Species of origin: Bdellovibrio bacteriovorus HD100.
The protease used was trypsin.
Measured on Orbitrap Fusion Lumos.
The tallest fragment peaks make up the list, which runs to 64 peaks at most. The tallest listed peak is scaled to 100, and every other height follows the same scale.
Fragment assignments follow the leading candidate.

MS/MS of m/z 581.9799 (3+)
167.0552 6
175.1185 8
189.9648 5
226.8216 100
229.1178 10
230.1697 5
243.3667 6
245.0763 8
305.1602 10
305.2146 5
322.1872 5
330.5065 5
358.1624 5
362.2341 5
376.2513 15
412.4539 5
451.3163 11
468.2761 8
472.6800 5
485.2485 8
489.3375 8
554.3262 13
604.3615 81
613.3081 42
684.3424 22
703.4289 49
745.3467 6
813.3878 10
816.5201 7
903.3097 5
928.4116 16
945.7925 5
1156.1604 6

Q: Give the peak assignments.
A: 175.12 y1, 322.19 y2, 485.25 y3, 613.31 y5, 684.34 y6, 813.39 y7, 928.41 y8, 376.25 b1, 489.34 b2, 604.36 b3, 703.43 b4, 816.52 b5, 305.16 y2-NH3, 229.12 internal-ID, 245.08 internal-DE, 358.16 internal-LDE, 305.21 tag ion

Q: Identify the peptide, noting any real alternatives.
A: (+304.21)-AIDVLDEAGAYFR
Probability correct: 0.99

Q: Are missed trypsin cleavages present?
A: The peptide contains none.

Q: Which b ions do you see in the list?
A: b1, b2, b3, b4 and b5.